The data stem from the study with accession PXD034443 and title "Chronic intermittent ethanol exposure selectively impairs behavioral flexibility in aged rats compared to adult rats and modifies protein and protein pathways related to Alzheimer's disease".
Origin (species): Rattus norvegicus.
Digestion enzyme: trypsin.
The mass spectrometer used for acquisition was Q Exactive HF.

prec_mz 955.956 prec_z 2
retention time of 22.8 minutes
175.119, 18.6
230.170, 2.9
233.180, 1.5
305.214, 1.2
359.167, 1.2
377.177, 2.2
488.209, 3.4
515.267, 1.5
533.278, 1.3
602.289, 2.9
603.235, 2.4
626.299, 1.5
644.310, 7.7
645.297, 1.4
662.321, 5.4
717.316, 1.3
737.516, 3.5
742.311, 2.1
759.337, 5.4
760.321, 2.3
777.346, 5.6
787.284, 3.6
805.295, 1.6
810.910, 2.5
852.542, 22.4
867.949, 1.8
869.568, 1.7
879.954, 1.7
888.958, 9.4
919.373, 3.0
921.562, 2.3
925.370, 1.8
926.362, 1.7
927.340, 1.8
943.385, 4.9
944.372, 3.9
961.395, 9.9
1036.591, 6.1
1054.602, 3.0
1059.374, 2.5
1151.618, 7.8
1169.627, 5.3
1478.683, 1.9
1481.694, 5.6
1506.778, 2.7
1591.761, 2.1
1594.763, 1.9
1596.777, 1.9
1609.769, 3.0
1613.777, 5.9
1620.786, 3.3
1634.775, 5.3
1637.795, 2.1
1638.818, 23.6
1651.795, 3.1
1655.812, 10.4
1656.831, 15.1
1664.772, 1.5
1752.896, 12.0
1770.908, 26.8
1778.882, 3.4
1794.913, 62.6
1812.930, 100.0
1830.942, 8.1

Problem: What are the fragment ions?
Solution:
175.12	y1
377.18	y3
533.28	y4
662.32	y5
777.35	y6
1059.37	y8
737.52	b1
852.54	b2
359.17	y3-H2O
515.27	y4-H2O
644.31	y5-H2O
645.30	y5-NH3
759.34	y6-H2O
760.32	y6-NH3
961.40	y8-H3PO4
921.56	b3-H3PO4
1036.59	b4-H3PO4
1151.62	b5-H3PO4
1638.82	b9-H3PO4
488.21	internal DERS
305.21	tag ion

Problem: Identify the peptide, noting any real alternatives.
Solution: (tmtpro)-K(tmtpro)DS(ph)DDERSDR
Estimated confidence: 99%

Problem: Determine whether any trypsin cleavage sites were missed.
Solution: 2, on the C-terminal side of K1 and R7.

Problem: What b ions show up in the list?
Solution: b1 and b2.